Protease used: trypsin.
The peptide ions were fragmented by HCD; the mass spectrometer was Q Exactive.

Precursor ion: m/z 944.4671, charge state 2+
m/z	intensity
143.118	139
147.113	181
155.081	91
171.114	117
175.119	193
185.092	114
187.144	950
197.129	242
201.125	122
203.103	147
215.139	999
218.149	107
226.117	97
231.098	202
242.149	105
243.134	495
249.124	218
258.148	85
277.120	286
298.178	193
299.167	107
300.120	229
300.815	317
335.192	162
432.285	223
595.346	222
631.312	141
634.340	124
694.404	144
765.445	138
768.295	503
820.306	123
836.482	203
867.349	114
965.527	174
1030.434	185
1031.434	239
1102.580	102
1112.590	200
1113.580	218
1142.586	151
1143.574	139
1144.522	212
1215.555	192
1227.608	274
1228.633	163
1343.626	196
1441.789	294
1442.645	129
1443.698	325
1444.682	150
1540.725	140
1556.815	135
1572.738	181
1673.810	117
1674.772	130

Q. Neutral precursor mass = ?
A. Neutral mass: 1886.920 Da; formula: (m/z − 1.00728) × 2.

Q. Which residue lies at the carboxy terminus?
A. Lysine, K.

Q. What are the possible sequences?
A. TLTESEDFEAAVYTLAK 99%

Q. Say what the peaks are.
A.
y1 +K: 147.113
y2 +A: 218.149
y4 +TL: 432.285
y5 +Y: 595.346
y6 +V: 694.404
y7 +A: 765.445
y8 +A: 836.482
y9 +E: 965.527
y10 +F: 1112.590
y11 +D: 1227.608
y13 +SE: 1443.698
y14 +E: 1572.738
y15 +T: 1673.810
b2 +TL: 215.139
y2-NH3: 201.125
b2-H2O: 197.129
b3-H2O: 298.178
a2: 187.144
int(AV-CO): 143.118
int(AV): 171.114
int(TE-CO): 203.103
int(TE): 231.098
int(AAV): 242.149
int(FE-CO): 249.124
int(FE): 277.120

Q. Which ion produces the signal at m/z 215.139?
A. m/z 215.139 corresponds to b2, i.e. the first 2 residues (TL), charge 1+.

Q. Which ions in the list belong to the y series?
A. y1, y2, y4, y5, y6, y7, y8, y9, y10, y11, y13, y14 and y15.

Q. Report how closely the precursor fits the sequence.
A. Theory gives m/z 944.4647; the error is then +2.5 ppm.